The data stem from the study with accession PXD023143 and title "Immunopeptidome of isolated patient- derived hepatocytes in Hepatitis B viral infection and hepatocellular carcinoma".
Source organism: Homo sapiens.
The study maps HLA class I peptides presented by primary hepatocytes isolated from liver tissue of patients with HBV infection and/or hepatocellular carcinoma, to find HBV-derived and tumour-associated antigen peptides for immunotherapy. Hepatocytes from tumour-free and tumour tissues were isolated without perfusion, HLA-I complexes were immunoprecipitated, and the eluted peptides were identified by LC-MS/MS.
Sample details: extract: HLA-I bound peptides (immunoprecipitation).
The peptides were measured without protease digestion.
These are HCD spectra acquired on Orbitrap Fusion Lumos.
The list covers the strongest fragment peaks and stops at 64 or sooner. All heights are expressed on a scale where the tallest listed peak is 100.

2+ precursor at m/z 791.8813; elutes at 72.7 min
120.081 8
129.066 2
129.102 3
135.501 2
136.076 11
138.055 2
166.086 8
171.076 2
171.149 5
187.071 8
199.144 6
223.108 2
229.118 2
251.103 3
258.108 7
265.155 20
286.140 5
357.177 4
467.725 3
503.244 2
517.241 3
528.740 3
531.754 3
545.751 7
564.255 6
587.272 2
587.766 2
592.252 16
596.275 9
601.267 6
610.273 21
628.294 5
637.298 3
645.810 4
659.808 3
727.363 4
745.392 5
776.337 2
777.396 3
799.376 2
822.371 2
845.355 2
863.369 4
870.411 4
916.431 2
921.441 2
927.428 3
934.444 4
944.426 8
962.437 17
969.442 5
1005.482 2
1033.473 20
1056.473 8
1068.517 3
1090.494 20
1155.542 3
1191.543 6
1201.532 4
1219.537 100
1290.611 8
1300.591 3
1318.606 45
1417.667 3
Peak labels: y1 (166.09), y2 (265.16), b2 (251.10), b5 (592.25), b7 (776.34), b8 (863.37), b9 (962.44), b10 (1033.47), b10^2+ (517.24), b11 (1090.49), b11^2+ (545.75), b12 (1219.54), b12^2+ (610.27), b13 (1318.61), b13^2+ (659.81), b14 (1417.67), b8-18 (845.36), b9-18 (944.43), b12-18 (1201.53), b12-18^2+ (601.27), b13-18 (1300.59), a2 (223.11), a5 (564.26), a9 (934.44), a10 (1005.48), a12 (1191.54), a13 (1290.61), internal AG (129.07), internal VV-28 (171.15), internal GE (187.07), internal VV (199.14), internal EV (229.12), internal AGE (258.11), internal GEV (286.14), internal VAGE (357.18), imm(F) (120.08), imm(Y) (136.08)
Best hit: YSFGHPSSVAGEVVF
ID confidence: confident
Precursor error: +1.1 ppm | Explained intensity: 82% | Cleavages seen: 10 of 14 | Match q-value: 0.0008 | Protein: Carbamoyl-phosphate synthase [ammonia], mitochondrial (CPS1, P31327) | Species: Homo sapiens